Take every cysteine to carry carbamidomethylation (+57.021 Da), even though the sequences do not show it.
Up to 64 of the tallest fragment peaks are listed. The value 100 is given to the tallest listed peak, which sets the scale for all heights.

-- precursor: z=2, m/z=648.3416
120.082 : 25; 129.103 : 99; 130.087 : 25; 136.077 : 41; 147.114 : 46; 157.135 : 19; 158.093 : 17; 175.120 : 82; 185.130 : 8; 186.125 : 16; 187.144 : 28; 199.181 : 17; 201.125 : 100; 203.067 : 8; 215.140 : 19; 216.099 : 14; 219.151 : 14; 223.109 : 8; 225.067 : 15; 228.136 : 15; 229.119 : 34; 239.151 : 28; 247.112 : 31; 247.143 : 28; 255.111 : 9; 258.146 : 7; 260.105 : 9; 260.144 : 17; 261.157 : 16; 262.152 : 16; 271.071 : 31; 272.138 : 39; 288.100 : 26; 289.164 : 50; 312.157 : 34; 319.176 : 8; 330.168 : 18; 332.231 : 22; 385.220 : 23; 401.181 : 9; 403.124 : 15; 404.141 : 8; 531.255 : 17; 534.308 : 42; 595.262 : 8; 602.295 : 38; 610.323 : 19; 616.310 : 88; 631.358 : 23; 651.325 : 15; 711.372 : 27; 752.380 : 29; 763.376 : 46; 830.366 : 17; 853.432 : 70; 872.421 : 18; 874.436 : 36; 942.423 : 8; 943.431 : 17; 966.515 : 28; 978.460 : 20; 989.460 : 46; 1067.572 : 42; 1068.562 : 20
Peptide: DITLTTSDSSKK - near certain, 99%
PTMs: none; Molecular formula: C53H94N14O23; Calculated mass: 1294.6616 Da; Precursor error: +5.4 ppm; Matched intensity: 31%; Bonds covered: 6 of 11; Observed mass: 1294.669 Da
Interpreted peaks:
120.082 : 25 ?; 129.103 : 99 y1-H2O+; 130.087 : 25 y1-NH3+; 136.077 : 41 ?; 147.114 : 46 y1+; 157.135 : 19 ?; 158.093 : 17 ?; 175.120 : 82 ?; 185.130 : 8 ?; 186.125 : 16 ?; 187.144 : 28 ?; 199.181 : 17 ?; 201.125 : 100 a2+; 203.067 : 8 ?; 215.140 : 19 ?; 216.099 : 14 ?; 219.151 : 14 ?; 223.109 : 8 ?; 225.067 : 15 ?; 228.136 : 15 ?; 229.119 : 34 b2+; 239.151 : 28 ?; 247.112 : 31 ?; 247.143 : 28 ?; 255.111 : 9 ?; 258.146 : 7 ?; 260.105 : 9 ?; 260.144 : 17 ?; 261.157 : 16 ?; 262.152 : 16 ?; 271.071 : 31 ?; 272.138 : 39 ?; 288.100 : 26 ?; 289.164 : 50 ?; 312.157 : 34 b3-H2O+; 319.176 : 8 ?; 330.168 : 18 b3+; 332.231 : 22 ?; 385.220 : 23 ?; 401.181 : 9 ?; 403.124 : 15 ?; 404.141 : 8 ?; 531.255 : 17 ?; 534.308 : 42 ?; 595.262 : 8 ?; 602.295 : 38 ?; 610.323 : 19 ?; 616.310 : 88 ?; 631.358 : 23 ?; 651.325 : 15 y6+; 711.372 : 27 ?; 752.380 : 29 y7+; 763.376 : 46 ?; 830.366 : 17 ?; 853.432 : 70 y8+; 872.421 : 18 ?; 874.436 : 36 ?; 942.423 : 8 ?; 943.431 : 17 ?; 966.515 : 28 y9+; 978.460 : 20 ?; 989.460 : 46 ?; 1067.572 : 42 y10+; 1068.562 : 20 ?

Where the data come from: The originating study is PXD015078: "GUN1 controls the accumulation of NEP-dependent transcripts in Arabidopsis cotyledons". The origin of the sample is Arabidopsis thaliana. Enzymatic digestion was performed using trypsin. Mass spectrometer: Q Exactive.